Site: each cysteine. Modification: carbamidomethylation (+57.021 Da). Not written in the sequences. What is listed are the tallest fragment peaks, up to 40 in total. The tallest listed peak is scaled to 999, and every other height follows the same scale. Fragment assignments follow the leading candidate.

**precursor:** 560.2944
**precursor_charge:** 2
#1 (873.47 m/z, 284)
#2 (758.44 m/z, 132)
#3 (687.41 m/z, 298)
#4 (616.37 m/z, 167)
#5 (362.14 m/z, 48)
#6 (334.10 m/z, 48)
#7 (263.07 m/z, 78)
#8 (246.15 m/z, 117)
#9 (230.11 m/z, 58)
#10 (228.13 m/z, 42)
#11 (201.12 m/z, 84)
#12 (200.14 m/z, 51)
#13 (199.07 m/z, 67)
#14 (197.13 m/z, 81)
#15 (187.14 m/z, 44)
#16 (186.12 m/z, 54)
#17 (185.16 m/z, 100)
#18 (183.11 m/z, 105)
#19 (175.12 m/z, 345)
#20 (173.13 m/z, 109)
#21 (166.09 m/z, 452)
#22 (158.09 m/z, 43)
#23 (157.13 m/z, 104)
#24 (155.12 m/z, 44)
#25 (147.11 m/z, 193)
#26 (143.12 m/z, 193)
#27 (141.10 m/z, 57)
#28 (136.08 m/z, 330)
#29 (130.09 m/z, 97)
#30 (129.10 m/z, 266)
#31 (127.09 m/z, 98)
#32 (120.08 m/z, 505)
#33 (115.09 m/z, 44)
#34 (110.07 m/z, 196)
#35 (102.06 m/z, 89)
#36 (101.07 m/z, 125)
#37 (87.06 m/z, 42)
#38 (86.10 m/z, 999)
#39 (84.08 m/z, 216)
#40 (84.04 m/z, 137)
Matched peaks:
175.12,y1 +R
246.15,y2 +A
616.37,y6
687.41,y7 +A
758.44,y8 +A
873.47,y9 +D
362.14,b3 +VM(+15.99)D
158.09,y1-NH3
183.11,b2-CH4SO
334.10,M(+15.99)DA internal
86.10,Imm-L/I
Call: VM(+15.99)DAAGISLAR
Probability: 99%
PTMs: oxidation on M2
Precursor error: -1.0 ppm
Cleavages seen: 6 of 10
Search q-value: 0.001
Observed mass: 1118.574 Da

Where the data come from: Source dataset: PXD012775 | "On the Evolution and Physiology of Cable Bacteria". Species sampled: Candidatus Electronema. Conditions of this sample: material: freshwater sediment enrichment lysate. Cleaved with trypsin. Run on Q Exactive. Peaks come from MaxQuant's processed lists, in which most multiply charged fragments are given as 1+.